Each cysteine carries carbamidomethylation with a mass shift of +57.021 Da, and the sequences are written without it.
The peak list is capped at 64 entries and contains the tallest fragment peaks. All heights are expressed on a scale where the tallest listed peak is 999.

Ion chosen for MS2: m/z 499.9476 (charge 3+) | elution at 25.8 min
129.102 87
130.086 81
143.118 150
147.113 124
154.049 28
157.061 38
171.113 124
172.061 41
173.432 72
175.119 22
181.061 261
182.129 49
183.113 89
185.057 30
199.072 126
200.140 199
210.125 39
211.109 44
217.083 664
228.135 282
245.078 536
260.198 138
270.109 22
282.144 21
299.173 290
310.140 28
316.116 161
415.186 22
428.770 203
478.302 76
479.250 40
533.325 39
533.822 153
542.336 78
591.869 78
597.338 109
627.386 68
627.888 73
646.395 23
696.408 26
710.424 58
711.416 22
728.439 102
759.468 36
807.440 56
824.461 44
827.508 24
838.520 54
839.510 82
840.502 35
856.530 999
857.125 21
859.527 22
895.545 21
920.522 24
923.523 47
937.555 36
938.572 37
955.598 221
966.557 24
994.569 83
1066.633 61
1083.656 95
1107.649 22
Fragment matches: y1 +K = 147.11, y2 +I = 260.20, y5 +RTE = 646.40, y6 +L = 759.47, y7 +P = 856.53, y7^2 = 428.77, y8 +V = 955.60, y8^2 = 478.30, y9 +Q = 1083.66, y9^2 = 542.34, y10^2 +V = 591.87, y11^2 +A = 627.39, b2 +DE = 245.08, b3 +A = 316.12, b4 +V = 415.19, y1-H2O = 129.10, y1-NH3 = 130.09, y7-H2O = 838.52, y7-NH3 = 839.51, y8-NH3 = 938.57, y9-NH3 = 1066.63, y9-H2O^2 = 533.33, y9-NH3^2 = 533.82, a2 = 217.08, int AV-CO = 143.12, int AV = 171.11, int VQ-CO = 200.14, int VQ = 228.14, int AVQ = 299.17, int PLRTE = 597.34, int PLRTEI = 710.42, y11^2 M+1 = 627.89
Proposed sequence: DEAVQVPLRTEIK - almost certain
Molecular formula: C65H112N18O22
Precursor mass error: +0.7 ppm
Explained intensity: 78%
Cleavages seen: 9 of 12
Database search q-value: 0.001
Source protein: Outer membrane autotransporter barrel domain protein (HMPREF0397_1639, D5REK4)
Protein positions: 41-53
Species: Fusobacterium nucleatum
Order not shown by the fragments: D1-E2, R9-E11

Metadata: The specimen is from Fusobacterium nucleatum subsp. nucleatum ATCC 23726. Sample details: strain: ATCC 23726. The peptides come from proteins digested with trypsin. Fragmentation by HCD; spectra measured on Orbitrap Fusion.